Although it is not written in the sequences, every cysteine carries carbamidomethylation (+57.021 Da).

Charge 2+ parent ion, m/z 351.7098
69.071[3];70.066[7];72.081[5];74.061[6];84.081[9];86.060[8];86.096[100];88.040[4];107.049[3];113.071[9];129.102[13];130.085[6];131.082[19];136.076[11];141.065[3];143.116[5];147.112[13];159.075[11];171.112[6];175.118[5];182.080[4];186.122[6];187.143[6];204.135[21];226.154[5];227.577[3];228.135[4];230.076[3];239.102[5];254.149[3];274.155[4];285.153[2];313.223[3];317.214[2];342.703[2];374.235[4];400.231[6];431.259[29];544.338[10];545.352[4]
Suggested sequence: GTIGGIGK (very high, 99%)
Mods: none
Theoretical neutral mass: 701.4072 Da
Precursor mass error: -3.0 ppm
Explained intensity: 74%
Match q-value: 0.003
From protein: Vacuolar aminopeptidase 1 (APE1, P14904)
Location: 287-294
Organism: Saccharomyces cerevisiae
Precursor neutral mass: 701.405 Da
Explained peaks: immonium L/I 86.10 | y5 431.26 | y2 204.14 | a2 131.08 | y1-H2O 129.10 | y1 147.11 | b2 159.08 | y6 544.34 | immonium K-NH3 84.08 | y1-NH3 130.09 | y2-H2O 186.12 | internal IG 171.11 | immonium T 74.06 | internal IG-CO 143.12 | y4 374.24 | internal IGG 228.14 | b2-H2O 141.07 | b3-H2O 254.15 | y3 317.21 | internal GGIG 285.15 | prec-H2O^2 342.70

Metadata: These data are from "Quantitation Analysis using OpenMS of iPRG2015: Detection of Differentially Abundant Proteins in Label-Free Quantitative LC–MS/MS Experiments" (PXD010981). Sample source (organism): Saccharomyces cerevisiae. Recorded for this sample: strain: S288c (ATCC 204508); material: tryptic digest of whole cells with spiked-in protein digests; spike-in mixture: sample 1. Digested with trypsin. Acquisition details: instrument Q Exactive, fragmentation HCD.